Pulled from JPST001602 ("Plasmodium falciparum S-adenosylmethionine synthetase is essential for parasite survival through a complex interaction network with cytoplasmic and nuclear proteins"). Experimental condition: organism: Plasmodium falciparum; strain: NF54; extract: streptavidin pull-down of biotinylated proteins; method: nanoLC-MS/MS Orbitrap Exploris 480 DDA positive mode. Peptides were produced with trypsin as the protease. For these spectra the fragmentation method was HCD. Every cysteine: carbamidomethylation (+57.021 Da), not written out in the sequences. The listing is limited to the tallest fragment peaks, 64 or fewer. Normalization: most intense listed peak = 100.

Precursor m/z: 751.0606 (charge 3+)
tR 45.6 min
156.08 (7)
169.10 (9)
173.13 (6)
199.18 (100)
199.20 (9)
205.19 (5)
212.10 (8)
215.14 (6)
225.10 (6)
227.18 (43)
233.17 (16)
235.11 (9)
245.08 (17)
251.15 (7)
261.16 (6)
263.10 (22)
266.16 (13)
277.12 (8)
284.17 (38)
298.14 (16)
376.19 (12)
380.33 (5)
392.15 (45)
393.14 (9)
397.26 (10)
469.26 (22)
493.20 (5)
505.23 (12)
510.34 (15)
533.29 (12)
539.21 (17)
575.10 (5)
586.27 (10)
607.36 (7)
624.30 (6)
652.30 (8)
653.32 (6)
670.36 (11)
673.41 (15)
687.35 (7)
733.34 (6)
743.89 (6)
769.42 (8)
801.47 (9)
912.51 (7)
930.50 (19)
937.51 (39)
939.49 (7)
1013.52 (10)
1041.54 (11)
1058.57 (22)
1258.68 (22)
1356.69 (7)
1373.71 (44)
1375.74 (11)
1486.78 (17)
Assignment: ILFDEFIDSLQEQYLIHK - firm
Theoretical neutral mass: 2250.1572 Da
Error: +1.2 ppm
Backbone bonds with an ion: 11 of 17
Precursor neutral mass: 2250.160 Da
Order not fixed by the main ion series: F3-F6, S9-L10, H17-K18
Identified fragments: y(2) at 284.17; y(3) at 397.26; y(4) at 510.34; y(5) at 673.41; y(6) at 801.47; y(7) at 930.50; y(8) at 1058.57; y(10) at 1258.68; y(11) at 1373.71; y(12) at 1486.78; y(12)^2 at 743.89; b(2) at 227.18; y(2)-H2O at 266.16; y(7)-H2O at 912.51; y(8)-NH3 at 1041.54; y(11)-NH3 at 1356.69; a(2) at 199.18; int(LF-CO) at 233.17; int(FD-CO) at 235.11; int(DE) at 245.08; int(IH) at 251.15; int(LF) at 261.16; int(FD) at 263.10; int(EF) at 277.12; int(LFD) at 376.19; int(FDE) at 392.15; int(LFDE) at 505.23; int(FDEF) at 539.21